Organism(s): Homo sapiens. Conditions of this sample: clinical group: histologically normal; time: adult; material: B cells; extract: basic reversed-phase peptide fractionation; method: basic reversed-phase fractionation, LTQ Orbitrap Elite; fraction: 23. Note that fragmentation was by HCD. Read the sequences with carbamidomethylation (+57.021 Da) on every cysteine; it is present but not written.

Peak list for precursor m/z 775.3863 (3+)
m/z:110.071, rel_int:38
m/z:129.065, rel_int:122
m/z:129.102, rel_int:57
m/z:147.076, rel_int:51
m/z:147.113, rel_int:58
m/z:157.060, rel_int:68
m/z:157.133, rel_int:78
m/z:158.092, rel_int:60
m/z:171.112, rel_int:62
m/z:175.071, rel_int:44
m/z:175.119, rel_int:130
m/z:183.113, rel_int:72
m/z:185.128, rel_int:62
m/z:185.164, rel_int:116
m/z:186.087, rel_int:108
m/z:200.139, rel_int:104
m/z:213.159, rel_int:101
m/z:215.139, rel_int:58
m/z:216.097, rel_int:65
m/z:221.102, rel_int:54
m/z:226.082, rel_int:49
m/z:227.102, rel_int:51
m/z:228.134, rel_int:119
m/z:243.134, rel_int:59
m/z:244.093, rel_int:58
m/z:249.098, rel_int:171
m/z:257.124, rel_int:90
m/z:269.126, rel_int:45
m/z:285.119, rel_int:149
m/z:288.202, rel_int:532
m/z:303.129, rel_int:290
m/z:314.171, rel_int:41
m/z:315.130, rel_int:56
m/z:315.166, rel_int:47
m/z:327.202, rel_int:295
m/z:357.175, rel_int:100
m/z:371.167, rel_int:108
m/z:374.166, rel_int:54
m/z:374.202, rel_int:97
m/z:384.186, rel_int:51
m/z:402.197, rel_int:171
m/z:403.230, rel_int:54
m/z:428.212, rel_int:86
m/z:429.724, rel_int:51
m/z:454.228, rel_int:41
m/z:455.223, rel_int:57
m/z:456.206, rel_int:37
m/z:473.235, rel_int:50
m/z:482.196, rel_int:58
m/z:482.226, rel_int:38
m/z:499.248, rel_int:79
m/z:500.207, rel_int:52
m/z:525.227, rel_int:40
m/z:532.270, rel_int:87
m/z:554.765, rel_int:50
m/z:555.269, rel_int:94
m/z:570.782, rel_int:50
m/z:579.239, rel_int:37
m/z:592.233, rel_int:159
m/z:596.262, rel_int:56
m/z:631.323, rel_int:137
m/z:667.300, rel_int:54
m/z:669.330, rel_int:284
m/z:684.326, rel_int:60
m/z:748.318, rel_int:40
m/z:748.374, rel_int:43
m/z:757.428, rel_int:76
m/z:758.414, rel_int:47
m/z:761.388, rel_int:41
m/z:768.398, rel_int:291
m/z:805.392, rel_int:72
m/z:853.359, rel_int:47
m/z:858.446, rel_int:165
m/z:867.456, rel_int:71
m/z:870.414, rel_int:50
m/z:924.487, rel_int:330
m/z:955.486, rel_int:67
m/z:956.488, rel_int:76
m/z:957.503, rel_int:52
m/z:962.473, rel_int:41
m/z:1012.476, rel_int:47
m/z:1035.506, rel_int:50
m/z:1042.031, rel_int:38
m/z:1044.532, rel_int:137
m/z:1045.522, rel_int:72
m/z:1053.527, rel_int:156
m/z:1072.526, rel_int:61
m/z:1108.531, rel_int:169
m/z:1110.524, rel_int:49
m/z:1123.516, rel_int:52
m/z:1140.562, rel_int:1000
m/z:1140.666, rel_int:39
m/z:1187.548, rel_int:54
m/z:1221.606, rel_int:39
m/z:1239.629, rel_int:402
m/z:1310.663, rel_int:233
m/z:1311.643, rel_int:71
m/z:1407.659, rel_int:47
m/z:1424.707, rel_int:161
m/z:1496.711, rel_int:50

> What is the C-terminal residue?
Arginine, symbol R.

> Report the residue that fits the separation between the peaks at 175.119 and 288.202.
Measured gap 113.083 versus residue mass 113.084: a match to leucine or isoleucine (L/I).

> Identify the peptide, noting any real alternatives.
  SSQVALENANAVSEGVVHEDLR (99%)

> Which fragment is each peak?
y1 +R 175.12 | y2 +L 288.20 | y3 +D 403.23 | y4 +E 532.27 | y5 +H 669.33 | y6 +V 768.40 | y8 +GV 924.49 | y9 +E 1053.53 | y10 +S 1140.56 | y10++ 570.78 | y11 +V 1239.63 | y12 +A 1310.66 | y13 +N 1424.71 | y14++ +A 748.37 | y15++ +N 805.39 | b2 +SS 175.07 | b3 +Q 303.13 | b4 +V 402.20 | b5 +A 473.24 | y1-NH3 158.09 | b2-H2O 157.06 | b3-H2O 285.12 | b4-H2O 384.19 | b5-H2O 455.22 | b5-NH3 456.21 | a2 147.08 | a4 374.20 | internal-AL-CO 157.13 | internal-VA 171.11 | internal-AL 185.13 | internal-NA 186.09 | internal-QV-CO 200.14 | internal-LE-CO 215.14 | internal-SQ 216.10 | internal-EN-H2O 226.08 | internal-QV 228.13 | internal-LE 243.13 | internal-EN 244.09 | internal-ANA 257.12 | internal-ALE 314.17 | internal-ENA 315.13 | internal-SQV 315.17 | internal-LEN 357.18 | internal-NANA 371.17 | internal-ALEN 428.21 | imm(H) 110.07

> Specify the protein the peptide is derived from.
Nucleolar protein 56 (NOP56, O00567), residues 56 to 77.